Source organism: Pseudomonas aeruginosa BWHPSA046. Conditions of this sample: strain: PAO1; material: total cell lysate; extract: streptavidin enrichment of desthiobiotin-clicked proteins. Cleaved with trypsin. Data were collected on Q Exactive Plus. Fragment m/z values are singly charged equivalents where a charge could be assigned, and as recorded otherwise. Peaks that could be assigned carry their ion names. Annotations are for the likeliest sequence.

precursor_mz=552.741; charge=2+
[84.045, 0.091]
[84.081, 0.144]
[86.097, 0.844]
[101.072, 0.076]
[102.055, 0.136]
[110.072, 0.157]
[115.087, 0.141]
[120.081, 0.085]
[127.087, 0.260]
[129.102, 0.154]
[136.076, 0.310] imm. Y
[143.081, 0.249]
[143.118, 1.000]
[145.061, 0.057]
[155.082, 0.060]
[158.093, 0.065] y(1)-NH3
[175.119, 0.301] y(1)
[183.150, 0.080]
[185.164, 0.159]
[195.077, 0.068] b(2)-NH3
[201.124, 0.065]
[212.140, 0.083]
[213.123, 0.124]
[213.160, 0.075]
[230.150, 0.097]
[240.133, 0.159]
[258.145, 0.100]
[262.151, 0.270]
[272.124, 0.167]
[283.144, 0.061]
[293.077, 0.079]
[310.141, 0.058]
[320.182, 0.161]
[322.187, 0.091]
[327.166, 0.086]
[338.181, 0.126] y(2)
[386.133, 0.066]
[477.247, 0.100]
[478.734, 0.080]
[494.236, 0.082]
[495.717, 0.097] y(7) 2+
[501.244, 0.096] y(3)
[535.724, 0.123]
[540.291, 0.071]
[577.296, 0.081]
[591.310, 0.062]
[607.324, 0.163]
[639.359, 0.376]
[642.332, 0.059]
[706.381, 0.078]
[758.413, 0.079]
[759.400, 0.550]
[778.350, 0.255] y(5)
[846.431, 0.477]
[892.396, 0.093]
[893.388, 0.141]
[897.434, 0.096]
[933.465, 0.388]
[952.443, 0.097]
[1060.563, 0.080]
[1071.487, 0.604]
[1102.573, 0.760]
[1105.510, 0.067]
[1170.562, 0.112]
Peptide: NPDYNYYR (fairly high, 90%)
Molecular formula: C50H65N13O16 | Calculated mass: 1103.4672 Da | Bond coverage: 5 of 7 | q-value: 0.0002 | Protein: NADH-quinone oxidoreductase subunit I (nuoI, Q9I0J4) | Position in protein: 147-154 | Measured neutral mass: 1103.467 Da | Order not shown by the fragments: P2-D3, Y4-N5